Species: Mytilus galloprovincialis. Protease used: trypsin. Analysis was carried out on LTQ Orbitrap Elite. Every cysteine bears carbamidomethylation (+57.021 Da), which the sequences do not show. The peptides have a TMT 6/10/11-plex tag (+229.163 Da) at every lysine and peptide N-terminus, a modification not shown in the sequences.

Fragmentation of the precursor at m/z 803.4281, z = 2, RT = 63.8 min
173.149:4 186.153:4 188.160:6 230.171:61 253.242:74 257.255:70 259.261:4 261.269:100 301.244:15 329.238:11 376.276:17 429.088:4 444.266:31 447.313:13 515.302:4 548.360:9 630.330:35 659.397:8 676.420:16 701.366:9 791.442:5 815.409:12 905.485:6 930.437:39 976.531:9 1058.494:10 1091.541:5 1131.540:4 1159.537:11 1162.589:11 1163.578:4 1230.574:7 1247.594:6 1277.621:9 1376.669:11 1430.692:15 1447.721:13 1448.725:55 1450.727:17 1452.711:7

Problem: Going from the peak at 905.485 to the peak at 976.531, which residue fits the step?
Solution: Here the gap is 71.046, a match for alanine (A) with its residue mass of 71.037.

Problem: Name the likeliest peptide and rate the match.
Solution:
  VDADANDQTAK 0.99

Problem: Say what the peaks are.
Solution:
cleaved tag	230.171
b7	930.437
b4	630.330
b2	444.266
y1	376.276
y4	676.420
a1	301.244
y2	447.313
b6	815.409
b1	329.238
b9	1159.537
y9	1162.589
b8	1058.494
y10	1277.621
y7	976.531
y3	548.360
b5	701.366
y4-NH3	659.397
b10	1230.574
y6	905.485
y5	791.442
b3	515.302
a9	1131.540